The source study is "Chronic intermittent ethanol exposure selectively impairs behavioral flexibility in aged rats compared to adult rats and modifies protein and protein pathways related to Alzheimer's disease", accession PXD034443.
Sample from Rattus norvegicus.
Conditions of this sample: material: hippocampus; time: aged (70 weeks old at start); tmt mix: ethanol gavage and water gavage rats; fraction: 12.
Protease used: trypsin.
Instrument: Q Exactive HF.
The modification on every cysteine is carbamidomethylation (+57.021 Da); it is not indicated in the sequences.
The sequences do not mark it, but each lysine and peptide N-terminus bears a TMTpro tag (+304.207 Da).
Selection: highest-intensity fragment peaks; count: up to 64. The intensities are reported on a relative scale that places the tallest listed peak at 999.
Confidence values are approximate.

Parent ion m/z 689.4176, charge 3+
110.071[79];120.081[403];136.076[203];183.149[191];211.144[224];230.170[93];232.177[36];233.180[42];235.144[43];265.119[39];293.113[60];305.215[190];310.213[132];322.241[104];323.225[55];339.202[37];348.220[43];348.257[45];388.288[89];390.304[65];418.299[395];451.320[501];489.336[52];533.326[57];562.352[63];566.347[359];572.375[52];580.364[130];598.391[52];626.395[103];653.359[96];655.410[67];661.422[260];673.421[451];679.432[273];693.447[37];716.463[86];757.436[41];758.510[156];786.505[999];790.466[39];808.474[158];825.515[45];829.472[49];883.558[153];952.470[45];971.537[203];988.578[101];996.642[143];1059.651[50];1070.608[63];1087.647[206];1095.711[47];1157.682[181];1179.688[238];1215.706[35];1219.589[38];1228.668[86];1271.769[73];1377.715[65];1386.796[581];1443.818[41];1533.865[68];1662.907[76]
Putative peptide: LPTGIPIVYELDK
Match probability: 0.99
Runners-up: none
Modifications: only the fixed ones
Chemical formula: C85[13C]14H162N16[15N]4O26
Calculated mass: 2065.2320 Da
Share of listed intensity explained: 59%
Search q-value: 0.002
Protein's organism: Rattus norvegicus
Order not shown by the fragments: P2-G4
Peak labels: 136.076 [immonium Y], 183.149 [int(IP-CO)], 211.144 [int(IP)], 265.119 [int(YE-CO)], 293.113 [int(YE)], 305.215 [cleaved tag], 310.213 [int(PIV)], 390.304 [a1], 418.299 [b1], 451.320 [y1], 566.347 [y2], 598.391 [b3-H2O], 655.410 [b4-H2O], 661.422 [y3-H2O], 673.421 [b4], 679.432 [y3], 758.510 [a5], 786.505 [b5], 790.466 [y4-H2O], 808.474 [y4], 883.558 [b6], 971.537 [y5], 996.642 [b7], 1070.608 [y6], 1095.711 [b8]